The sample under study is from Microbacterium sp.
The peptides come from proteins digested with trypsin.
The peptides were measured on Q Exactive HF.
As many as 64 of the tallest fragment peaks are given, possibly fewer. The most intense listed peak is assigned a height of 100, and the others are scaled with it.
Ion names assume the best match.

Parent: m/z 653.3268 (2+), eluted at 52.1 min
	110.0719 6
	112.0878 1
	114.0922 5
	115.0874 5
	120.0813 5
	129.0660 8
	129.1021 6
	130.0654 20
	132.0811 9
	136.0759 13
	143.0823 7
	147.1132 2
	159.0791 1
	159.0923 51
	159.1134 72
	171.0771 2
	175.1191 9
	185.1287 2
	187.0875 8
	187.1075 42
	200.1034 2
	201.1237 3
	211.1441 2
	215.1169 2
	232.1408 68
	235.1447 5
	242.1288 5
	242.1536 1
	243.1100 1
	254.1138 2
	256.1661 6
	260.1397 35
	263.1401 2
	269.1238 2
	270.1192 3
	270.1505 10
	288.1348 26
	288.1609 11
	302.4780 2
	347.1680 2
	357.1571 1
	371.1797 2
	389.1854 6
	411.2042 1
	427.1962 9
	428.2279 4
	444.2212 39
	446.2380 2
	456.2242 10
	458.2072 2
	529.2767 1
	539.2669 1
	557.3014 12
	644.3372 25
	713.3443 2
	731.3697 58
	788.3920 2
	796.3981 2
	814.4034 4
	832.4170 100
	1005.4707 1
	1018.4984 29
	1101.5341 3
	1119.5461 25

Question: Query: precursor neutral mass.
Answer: 1304.639 Da, obtained as 2 × (m/z − 1.00728).

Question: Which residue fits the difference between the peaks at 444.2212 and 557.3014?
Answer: The match is leucine or isoleucine (L/I): gap 113.0802, residue mass 113.0841.

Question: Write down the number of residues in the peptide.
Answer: Residue count: 12.

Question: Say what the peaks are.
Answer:
- 175.1191: y1+ +R
- 232.1408: y2+ +G
- 347.1680: y3+ +D
- 444.2212: y4+ +P
- 557.3014: y5+ +L
- 644.3372: y6+ +S
- 731.3697: y7+ +S
- 832.4170: y8+ +T
- 1018.4984: y9+ +W
- 1119.5461: y10+ +T
- 187.1075: b2+ +SV
- 215.1169: y2-NH3+
- 427.1962: y4-NH3+
- 814.4034: y8-H2O+
- 1101.5341: y10-H2O+
- 456.2242: b4-H2O+
- 159.1134: a2+
- 201.1237: VT internal
- 211.1441: LP internal
- 260.1397: TW-CO internal
- 288.1348: TW internal
- 389.1854: TWT internal
- 112.0878: immonium R-NH3
- 159.0923: immonium W

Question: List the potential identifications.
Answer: SVTWTSSLPDGR - very high

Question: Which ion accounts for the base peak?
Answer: The identity of the m/z 832.4170 peak is y8+: the last 8 residues (TSSLPDGR), charge 1+.

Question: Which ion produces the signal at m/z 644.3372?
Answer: Identity of m/z 644.3372: y6+ - the last 6 residues (SLPDGR), charge 1+.